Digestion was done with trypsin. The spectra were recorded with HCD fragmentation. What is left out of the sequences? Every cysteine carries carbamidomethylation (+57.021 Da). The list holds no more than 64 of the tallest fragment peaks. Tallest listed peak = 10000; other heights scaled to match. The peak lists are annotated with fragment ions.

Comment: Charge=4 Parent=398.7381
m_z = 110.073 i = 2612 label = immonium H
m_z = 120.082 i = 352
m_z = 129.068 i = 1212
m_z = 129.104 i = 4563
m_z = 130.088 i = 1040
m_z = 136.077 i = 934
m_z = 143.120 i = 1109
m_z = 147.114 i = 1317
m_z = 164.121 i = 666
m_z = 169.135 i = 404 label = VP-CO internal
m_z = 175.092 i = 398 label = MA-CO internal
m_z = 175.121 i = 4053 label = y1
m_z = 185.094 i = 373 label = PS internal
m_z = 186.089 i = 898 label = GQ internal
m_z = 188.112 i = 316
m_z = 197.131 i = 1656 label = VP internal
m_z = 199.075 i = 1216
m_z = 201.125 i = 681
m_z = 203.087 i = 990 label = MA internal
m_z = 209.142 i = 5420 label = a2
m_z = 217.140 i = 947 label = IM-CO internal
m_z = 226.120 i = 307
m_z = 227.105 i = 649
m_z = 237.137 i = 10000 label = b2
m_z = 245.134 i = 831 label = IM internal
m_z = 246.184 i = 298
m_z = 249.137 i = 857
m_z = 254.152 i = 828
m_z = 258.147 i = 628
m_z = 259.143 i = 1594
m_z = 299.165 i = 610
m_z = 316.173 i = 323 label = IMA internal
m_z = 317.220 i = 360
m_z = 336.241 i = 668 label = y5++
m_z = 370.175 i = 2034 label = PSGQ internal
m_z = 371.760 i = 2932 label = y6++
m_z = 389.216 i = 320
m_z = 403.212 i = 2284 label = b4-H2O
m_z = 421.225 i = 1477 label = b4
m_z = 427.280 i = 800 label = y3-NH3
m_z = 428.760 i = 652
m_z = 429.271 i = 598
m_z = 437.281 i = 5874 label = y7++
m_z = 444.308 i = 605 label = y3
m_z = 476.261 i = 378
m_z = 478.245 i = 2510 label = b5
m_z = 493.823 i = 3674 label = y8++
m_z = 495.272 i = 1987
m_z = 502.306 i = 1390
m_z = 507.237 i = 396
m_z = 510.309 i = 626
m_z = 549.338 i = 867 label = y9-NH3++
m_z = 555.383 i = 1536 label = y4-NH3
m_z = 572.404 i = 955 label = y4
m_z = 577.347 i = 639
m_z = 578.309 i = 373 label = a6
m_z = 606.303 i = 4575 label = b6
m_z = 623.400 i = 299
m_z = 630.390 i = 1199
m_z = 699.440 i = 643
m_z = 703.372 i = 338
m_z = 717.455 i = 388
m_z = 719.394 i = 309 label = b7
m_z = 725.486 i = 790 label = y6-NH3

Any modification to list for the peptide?
None.

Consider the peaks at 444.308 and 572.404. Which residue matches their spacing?
The gap equals 128.096 and corresponds to lysine (K), which has a residue mass of 128.095.

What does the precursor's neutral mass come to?
Neutral mass = 4 × (m/z − 1.00728) = 1590.923 Da.

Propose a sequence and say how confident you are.
HVPSGQIMAVKRIR (prob. 0.99)